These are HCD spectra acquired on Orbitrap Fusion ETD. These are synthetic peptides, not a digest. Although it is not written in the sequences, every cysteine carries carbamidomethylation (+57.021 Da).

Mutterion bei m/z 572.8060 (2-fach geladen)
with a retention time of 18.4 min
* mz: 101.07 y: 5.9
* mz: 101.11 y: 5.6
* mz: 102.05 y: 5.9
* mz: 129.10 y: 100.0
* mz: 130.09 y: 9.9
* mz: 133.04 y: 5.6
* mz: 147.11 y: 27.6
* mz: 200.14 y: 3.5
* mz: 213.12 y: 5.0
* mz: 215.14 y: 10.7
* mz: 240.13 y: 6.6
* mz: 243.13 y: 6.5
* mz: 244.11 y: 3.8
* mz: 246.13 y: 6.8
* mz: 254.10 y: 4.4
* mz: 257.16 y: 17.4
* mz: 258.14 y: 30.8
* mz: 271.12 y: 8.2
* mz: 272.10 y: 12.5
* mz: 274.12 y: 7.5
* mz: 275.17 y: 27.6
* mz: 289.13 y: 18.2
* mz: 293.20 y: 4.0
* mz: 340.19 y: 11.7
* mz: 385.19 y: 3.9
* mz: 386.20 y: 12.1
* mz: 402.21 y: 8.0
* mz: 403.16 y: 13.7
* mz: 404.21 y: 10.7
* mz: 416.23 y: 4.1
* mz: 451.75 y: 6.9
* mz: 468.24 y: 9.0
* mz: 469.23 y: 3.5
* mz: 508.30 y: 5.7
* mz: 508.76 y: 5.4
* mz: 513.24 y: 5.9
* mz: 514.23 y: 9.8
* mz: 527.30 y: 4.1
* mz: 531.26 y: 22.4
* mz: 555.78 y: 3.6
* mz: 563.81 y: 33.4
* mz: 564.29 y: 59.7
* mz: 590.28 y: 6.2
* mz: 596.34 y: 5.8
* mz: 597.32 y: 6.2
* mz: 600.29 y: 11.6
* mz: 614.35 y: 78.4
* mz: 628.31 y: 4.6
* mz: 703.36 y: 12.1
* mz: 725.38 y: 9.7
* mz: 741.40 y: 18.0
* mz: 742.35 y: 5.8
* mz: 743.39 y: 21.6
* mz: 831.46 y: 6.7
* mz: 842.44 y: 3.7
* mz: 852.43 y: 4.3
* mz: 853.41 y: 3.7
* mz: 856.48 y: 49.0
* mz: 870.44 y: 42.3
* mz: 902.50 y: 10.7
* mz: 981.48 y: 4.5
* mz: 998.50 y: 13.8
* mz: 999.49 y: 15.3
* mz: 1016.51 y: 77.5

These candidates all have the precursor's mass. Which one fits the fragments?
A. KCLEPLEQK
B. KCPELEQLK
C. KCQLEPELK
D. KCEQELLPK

Best fit: A
b and y ions matched in the spectrum: 15 for A, 7 for B, 6 for C and 6 for D.

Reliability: very high
Matched peaks:
147.11 → y1
275.17 → y2
404.21 → y3
614.35 → y5
743.39 → y6
856.48 → y7
1016.51 → y8
508.76 → y8 2+
289.13 → b2
402.21 → b3
531.26 → b4
628.31 → b5
741.40 → b6
870.44 → b7
998.50 → b8
129.10 → y1-H2O
130.09 → y1-NH3
257.16 → y2-H2O
258.14 → y2-NH3
386.20 → y3-H2O
596.34 → y5-H2O
597.32 → y5-NH3
725.38 → y6-H2O
999.49 → y8-NH3
271.12 → b2-H2O
272.10 → b2-NH3
385.19 → b3-NH3
513.24 → b4-H2O
514.23 → b4-NH3
852.43 → b7-H2O
853.41 → b7-NH3
981.48 → b8-NH3
101.11 → a1
842.44 → a7
564.29 → parent-NH3 2+
215.14 → internal LE-CO
243.13 → internal LE
246.13 → internal CL-CO
274.12 → internal CL
340.19 → internal LEP
403.16 → internal CLE
468.24 → internal PLEQ
469.23 → internal EPLE
101.07 → imm. Q
102.05 → imm. E
133.04 → imm. C(cam)